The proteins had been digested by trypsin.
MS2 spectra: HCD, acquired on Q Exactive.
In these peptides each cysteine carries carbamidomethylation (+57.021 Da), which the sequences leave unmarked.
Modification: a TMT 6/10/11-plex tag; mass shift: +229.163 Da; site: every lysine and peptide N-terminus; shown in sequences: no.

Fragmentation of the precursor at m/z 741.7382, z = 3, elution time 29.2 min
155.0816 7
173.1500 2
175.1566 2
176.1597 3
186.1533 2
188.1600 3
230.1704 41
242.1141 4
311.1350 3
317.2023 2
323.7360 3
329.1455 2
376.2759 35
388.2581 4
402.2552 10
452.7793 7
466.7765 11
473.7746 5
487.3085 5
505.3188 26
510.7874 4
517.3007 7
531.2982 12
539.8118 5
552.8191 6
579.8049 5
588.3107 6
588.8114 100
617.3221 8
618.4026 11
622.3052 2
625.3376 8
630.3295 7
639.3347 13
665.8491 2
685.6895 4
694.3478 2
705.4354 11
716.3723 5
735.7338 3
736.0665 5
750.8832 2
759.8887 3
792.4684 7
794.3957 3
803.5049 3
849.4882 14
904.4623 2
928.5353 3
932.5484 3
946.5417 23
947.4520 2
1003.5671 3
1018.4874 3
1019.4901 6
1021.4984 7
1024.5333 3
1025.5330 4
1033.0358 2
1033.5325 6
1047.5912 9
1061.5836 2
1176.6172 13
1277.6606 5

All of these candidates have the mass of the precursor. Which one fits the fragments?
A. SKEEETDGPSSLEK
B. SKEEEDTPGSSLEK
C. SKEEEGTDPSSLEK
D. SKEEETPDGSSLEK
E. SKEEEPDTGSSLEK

Choice B, SKEEEDTPGSSLEK.

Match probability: 99%
Assigned peaks:
376.28: y(1)
505.32: y(2)
618.40: y(3)
705.44: y(4)
792.47: y(5)
849.49: y(6)
946.54: y(7)
473.77: y(7)(2+)
1047.59: y(8)
317.20: b(1)
803.50: b(3)
402.26: b(3)(2+)
932.55: b(4)
466.78: b(4)(2+)
1061.58: b(5)
531.30: b(5)(2+)
1176.62: b(6)
588.81: b(6)(2+)
1277.66: b(7)
639.33: b(7)(2+)
716.37: b(9)(2+)
759.89: b(10)(2+)
487.31: y(2)-H2O
928.54: y(7)-H2O
579.80: b(6)-H2O(2+)
630.33: b(7)-H2O(2+)
750.88: b(10)-H2O(2+)
794.40: b(11)-H2O(2+)
735.73: prec-H2O(3+)
736.07: prec-NH3(3+)
155.08: int PG
242.11: int PGS
329.15: int PGSS
230.17: cleaved tag